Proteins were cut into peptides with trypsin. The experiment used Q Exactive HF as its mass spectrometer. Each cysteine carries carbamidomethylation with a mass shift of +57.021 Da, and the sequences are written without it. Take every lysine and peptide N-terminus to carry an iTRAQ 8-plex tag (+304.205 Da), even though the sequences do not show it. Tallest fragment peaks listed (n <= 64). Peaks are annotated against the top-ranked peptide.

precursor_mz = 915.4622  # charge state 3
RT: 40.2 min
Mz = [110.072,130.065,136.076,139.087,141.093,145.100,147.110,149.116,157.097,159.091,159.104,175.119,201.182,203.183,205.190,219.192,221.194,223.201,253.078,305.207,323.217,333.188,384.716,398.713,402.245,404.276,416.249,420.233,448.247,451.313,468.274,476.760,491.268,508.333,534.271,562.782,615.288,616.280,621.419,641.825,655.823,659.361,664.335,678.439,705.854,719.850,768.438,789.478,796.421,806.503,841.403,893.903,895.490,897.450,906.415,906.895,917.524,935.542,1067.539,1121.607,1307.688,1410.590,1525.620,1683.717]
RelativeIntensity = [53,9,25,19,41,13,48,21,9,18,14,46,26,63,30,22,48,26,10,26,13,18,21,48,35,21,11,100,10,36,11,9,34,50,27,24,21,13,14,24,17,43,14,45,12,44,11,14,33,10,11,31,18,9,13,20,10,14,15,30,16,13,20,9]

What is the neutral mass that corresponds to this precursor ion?
2743.365 Da, found by subtracting 1.00728 from the m/z and multiplying the difference by 3.

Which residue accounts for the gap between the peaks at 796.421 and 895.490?
Observed difference: 99.069. Matching residue: valine (V). Residue mass: 99.068.

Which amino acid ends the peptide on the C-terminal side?
Lysine, symbol K.

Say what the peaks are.
110.072 [immonium H], 159.091 [immonium W], 398.713 [b5(2+)], 420.233 [b1], 448.247 [b6(2+)], 451.313 [y1], 468.274 [y6(2+)], 476.760 [b7(2+)], 491.268 [b2], 508.333 [y2], 621.419 [y3], 659.361 [b4], 678.439 [y4], 789.478 [y5-NH3], 796.421 [b5], 806.503 [y5], 895.490 [b6], 917.524 [y6-H2O], 935.542 [y6], 1121.607 [y8], 1307.688 [y9]

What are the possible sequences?
#1 DAPAHVGNGWQWGEEQGLGK	99%

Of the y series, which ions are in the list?
y1, y2, y3, y4, y5, y6, y8 and y9.

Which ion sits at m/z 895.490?
The ion observed at m/z 895.490 is b6. It represents the first 6 residues (DAPAHV), charge 1+.

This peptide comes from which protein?
Beta-hexosaminidase (C4P6W6), residues 305 to 324.

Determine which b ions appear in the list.
b1, b2, b4, b5, b6 and b7.